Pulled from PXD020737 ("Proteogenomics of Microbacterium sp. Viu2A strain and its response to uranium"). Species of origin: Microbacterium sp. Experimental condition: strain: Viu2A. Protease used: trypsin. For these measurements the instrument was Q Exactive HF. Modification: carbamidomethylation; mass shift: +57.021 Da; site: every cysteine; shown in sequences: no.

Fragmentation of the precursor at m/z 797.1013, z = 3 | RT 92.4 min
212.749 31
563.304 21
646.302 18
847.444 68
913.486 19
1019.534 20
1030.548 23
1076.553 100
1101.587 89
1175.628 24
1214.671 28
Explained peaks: 563.304 (y(5)), 847.444 (y(8)), 913.486 (b(9)-H2O), 1019.534 (y(10)), 1030.548 (b(10)), 1076.553 (y(11)), 1101.587 (b(11)), 1175.628 (y(12)), 1214.671 (b(12))
Likeliest peptide: TRISESGLSVAIVGATGQVGTVMR
Probability: 90%
PTMs: none
Precursor error: +1.1 ppm
Explained intensity: 89%
Backbone bonds with an ion: 7 of 23
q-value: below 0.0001
Stretches of unproven order: T1-V10, A15-T16, G17-V19, G20-R24